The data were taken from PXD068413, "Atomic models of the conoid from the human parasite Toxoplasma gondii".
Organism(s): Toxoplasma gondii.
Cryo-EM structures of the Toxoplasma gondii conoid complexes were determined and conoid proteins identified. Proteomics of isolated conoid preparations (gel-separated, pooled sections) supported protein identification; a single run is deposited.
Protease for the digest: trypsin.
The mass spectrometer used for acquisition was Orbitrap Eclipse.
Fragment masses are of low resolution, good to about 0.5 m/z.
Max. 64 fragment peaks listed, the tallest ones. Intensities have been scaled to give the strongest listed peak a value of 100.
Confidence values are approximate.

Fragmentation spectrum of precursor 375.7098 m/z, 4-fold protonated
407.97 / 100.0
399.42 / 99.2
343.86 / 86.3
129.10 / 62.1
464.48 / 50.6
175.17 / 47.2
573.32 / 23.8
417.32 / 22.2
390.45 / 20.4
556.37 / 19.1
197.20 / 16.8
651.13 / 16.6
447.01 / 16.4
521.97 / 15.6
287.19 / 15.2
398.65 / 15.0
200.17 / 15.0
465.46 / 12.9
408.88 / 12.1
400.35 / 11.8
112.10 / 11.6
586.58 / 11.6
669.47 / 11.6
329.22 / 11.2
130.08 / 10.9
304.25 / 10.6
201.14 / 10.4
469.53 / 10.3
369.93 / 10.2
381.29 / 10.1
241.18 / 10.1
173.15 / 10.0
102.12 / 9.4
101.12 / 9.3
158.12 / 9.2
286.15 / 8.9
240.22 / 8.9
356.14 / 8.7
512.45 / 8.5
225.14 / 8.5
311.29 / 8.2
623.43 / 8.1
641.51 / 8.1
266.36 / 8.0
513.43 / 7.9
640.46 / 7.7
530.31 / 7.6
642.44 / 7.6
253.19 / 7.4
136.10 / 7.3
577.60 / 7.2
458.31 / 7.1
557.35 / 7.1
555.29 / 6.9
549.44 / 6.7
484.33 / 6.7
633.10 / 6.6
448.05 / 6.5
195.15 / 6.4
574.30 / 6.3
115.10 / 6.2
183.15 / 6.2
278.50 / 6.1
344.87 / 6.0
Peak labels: [(175.17, "y1 +R"), (304.25, "y2 +E"), (417.32, "y3 +L"), (521.97, "y8++"), (586.58, "y9++ +E"), (651.13, "y10++ +E"), (200.17, "b2 +AK"), (329.22, "b3 +E"), (458.31, "b4 +E"), (343.86, "b6++ +DL"), (158.12, "y1-NH3"), (286.15, "y2-H2O"), (556.37, "y4-NH3"), (669.47, "y5-NH3"), (183.15, "b2-NH3"), (407.97, "y6++ or b7++"), (464.48, "y7++ or b8++"), (573.32, "b5 or y4"), (557.35, "y4-NH3 M+1")]
Match: AKEEDLQLRLER (confidence 99%)
Modified residues: none | Mass error: -0.2 ppm | Bond coverage: 7 of 11 | Order taken from the database: A1-K2, D5-L6, Q7-R9